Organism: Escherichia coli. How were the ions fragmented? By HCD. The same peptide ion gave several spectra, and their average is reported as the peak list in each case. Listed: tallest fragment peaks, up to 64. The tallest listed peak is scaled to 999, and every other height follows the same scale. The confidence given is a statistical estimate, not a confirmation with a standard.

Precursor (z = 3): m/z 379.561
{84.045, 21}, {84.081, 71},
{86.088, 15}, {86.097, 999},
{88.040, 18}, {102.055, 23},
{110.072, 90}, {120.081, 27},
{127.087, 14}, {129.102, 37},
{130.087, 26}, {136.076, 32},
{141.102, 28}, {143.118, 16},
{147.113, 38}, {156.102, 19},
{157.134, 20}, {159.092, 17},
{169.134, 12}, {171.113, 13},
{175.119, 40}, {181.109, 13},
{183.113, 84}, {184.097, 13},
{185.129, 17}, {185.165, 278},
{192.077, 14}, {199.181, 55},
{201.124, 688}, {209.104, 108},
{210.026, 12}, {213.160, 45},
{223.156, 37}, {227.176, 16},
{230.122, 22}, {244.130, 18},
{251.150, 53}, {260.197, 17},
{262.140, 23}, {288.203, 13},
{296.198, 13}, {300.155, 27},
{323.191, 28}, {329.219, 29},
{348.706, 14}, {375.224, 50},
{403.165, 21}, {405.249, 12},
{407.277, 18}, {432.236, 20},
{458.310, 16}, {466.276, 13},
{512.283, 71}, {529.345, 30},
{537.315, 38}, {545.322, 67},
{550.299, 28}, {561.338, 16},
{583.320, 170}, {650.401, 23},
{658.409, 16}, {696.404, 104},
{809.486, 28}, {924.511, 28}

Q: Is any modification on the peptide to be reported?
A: Yes, formylation on S9.

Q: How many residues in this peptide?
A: The peptide is 10 residues long.

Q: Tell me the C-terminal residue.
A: K = lysine.

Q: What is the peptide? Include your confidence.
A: VLDLIAHIS(fo)K
Conf.: 99%

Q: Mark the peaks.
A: 84.081 [immonium K-NH3] | 86.097 [immonium L/I] | 88.040 [immonium D] | 110.072 [immonium H] | 129.102 [y1-H2O] | 130.087 [y1-NH3] | 147.113 [y1] | 157.134 [internal-IA-CO] | 181.109 [internal-AH-CO] | 185.129 [internal-IA] | 185.165 [a2] | 199.181 [internal-LI-CO] | 209.104 [internal-AH] | 213.160 [b2] | 223.156 [internal-HI-CO] | 227.176 [internal-LI] | 244.130 [y2-H2O] | 251.150 [internal-HI] | 262.140 [y2] | 348.706 [y6++] | 375.224 [y3] | 405.249 [y7++] | 512.283 [y4] | 583.320 [y5] | 696.404 [y6] | 809.486 [y7] | 924.511 [y8]

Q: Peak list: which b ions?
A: b2.